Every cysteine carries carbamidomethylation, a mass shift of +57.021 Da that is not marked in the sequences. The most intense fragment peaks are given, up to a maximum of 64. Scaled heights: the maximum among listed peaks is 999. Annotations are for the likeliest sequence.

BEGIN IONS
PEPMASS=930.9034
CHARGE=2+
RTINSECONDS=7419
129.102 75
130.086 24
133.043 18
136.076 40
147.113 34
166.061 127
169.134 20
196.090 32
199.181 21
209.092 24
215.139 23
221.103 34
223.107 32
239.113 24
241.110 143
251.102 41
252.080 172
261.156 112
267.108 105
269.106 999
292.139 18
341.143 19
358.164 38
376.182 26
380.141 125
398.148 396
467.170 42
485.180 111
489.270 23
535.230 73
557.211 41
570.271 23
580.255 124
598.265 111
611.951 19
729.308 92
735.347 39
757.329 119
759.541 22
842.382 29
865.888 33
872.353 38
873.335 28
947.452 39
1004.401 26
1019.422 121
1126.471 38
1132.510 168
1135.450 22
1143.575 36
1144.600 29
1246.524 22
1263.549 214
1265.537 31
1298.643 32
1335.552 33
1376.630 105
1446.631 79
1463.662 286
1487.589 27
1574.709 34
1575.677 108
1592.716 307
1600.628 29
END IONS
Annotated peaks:
| m/z | ion |
|---|---|
| 147.113 | y(1)+ +K |
| 261.156 | y(2)+ +N |
| 535.230 | y(4)+ +CN |
| 735.347 | y(6)+ +SI |
| 872.353 | y(7)+ +D[Cation:Na] |
| 1019.422 | y(8)+ +F |
| 1132.510 | y(9)+ +L |
| 1263.549 | y(10)+ +M |
| 1376.630 | y(11)+ +L |
| 1463.662 | y(12)+ +S |
| 1592.716 | y(13)+ +E |
| 269.106 | b(2)+ +MH |
| 398.148 | b(3)+ +E |
| 485.180 | b(4)+ +S |
| 598.265 | b(5)+ +L |
| 729.308 | b(6)+ +M |
| 842.382 | b(7)+ +L |
| 1126.471 | b(9)+ +FD[Cation:Na] |
| 129.102 | y(1)-H2O+ |
| 130.086 | y(1)-NH3+ |
| 1246.524 | y(10)-NH3+ |
| 1446.631 | y(12)-NH3+ |
| 1574.709 | y(13)-H2O+ |
| 1575.677 | y(13)-NH3+ |
| 380.141 | b(3)-H2O+ |
| 467.170 | b(4)-H2O+ |
| 580.255 | b(5)-H2O+ |
| 241.110 | a(2)+ |
| 570.271 | a(5)+ |
| 239.113 | internal HE-CO |
| 267.108 | internal HE |
| 133.043 | imm(C(cam)) |
Candidates:
1) MHESLMLFDSICNNK with a sodium ion in place of a proton (+21.982 Da); the site is not settled: 90%
Protein: Guanine nucleotide-binding protein G(o) subunit alpha (Gnao1, P18872)
Protein positions: 244-258

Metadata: Material from Mus musculus was analysed. The sample: material: whole brain lysate immunoprecipitate; treatment: anti-Gαo IP, GTPγS; dose: 100 µM nucleotide; extract: gel plug in-gel tryptic digest. The proteins underwent trypsin digestion. Spectra from Q Exactive Plus, fragmentation method HCD.